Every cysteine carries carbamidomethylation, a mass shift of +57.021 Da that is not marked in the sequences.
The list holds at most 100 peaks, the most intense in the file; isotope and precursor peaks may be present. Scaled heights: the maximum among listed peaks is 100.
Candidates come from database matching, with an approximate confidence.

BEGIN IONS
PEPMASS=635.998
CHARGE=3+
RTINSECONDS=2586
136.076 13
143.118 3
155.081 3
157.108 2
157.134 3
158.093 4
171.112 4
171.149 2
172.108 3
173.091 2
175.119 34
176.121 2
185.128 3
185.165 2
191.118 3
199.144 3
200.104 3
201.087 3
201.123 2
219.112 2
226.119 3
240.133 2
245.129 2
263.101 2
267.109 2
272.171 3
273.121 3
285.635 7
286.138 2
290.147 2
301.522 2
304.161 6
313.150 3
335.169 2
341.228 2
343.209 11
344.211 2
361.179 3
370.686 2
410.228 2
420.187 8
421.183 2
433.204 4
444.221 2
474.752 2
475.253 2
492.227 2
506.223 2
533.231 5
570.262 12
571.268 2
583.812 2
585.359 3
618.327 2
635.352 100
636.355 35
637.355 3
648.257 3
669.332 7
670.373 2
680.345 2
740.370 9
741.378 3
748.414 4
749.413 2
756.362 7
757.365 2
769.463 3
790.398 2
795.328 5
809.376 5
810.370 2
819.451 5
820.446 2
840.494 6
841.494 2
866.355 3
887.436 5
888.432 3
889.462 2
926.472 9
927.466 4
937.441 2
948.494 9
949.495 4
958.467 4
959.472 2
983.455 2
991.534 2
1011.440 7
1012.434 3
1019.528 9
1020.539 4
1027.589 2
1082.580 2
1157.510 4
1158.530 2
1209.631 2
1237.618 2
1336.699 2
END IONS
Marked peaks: imm(Y) (136.076) | internal-AV-CO (143.118) | y1-H2O (157.108) | a2 (157.134) | y1-NH3 (158.093) | internal-AV (171.112) | internal-AE-CO (173.091) | y1 (175.119) | y1 13C (176.121) | b2 (185.128) | internal-AF-CO (191.118) | internal-AE (201.087) | internal-AF (219.112) | internal-PF (245.129) | internal-HE (267.109) | y4 2+ (285.635) | y4 2+ 13C (286.138) | y2 (304.161) | y5 2+ (335.169) | b3 (341.228) | y6 2+ (370.686) | b7 2+ (410.228) | y3 (433.204) | y7 2+ (444.221) | b8 2+ (474.752) | b8 2+ 13C (475.253) | y4 (570.262) | y4 13C (571.268) | y5 (669.332) | y6 (740.370) | y6 13C (741.378) | b6 (748.414) | b6 13C (749.413) | b7 (819.451) | y7 (887.436) | y7 13C (888.432) | b8 (948.494) | b8 13C (949.495) | y8 (958.467) | y8 13C (959.472) | a9 (991.534) | b9 (1019.528) | b9 13C (1020.539) | b12 (1336.699)
Top candidate: IARPFYAEAFAVHEER, 90%
Mods: none
Bonds covered: 12 of 15
Observed mass: 1904.972 Da
Order taken from the database: I1-A2, P4-Y6

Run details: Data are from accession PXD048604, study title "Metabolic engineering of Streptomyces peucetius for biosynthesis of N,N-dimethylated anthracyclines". The sample was taken from Streptomyces peucetius subsp. caesius. Proteins were proteolysed with trypsin. Fragmentation by HCD; spectra measured on Q Exactive HF.